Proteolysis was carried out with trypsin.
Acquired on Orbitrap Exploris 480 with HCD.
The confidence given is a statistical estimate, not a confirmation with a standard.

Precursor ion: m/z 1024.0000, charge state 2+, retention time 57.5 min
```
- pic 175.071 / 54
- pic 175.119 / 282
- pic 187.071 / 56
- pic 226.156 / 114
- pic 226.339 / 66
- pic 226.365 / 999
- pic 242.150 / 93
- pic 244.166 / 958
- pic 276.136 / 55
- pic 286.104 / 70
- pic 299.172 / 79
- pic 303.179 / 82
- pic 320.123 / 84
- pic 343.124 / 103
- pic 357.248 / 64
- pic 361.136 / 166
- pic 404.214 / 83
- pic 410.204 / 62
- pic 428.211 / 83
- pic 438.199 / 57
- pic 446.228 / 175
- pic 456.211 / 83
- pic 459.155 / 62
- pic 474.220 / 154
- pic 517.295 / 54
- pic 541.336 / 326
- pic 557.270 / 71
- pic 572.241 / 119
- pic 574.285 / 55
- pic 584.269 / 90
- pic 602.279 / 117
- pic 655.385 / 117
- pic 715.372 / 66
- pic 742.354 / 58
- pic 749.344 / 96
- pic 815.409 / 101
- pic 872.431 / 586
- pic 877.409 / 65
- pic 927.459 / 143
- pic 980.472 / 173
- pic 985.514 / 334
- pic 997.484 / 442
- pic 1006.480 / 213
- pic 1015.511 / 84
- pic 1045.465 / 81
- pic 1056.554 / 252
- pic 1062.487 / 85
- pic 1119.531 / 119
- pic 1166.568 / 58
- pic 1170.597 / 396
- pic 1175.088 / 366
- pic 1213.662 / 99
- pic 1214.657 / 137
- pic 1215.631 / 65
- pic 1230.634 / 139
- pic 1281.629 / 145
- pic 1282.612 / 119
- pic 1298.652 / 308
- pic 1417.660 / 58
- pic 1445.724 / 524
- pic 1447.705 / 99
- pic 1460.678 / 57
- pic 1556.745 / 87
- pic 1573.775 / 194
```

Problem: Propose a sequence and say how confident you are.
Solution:
  SSEGLQFQNALGC[+57.0215]NPSLPK [0.99]

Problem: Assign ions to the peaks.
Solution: 244.166 y2 | 357.248 y3 | 541.336 y5 | 815.409 y7 | 872.431 y8 | 985.514 y9 | 1056.554 y10 | 1170.597 y11 | 1298.652 y12 | 1445.724 y13 | 1573.775 y14 | 175.071 b2 | 361.136 b4 | 474.220 b5 | 602.279 b6 | 749.344 b7 | 877.409 b8 | 1062.487 b10 | 226.156 y2-H2O | 1281.629 y12-NH3 | 1556.745 y14-NH3 | 286.104 b3-H2O | 343.124 b4-H2O | 456.211 b5-H2O | 584.269 b6-H2O | 1045.465 b10-NH3 | 446.228 a5 | 574.285 a6 | 187.071 internal EG | 242.150 internal LQ | 276.136 internal QF | 299.172 internal GLQ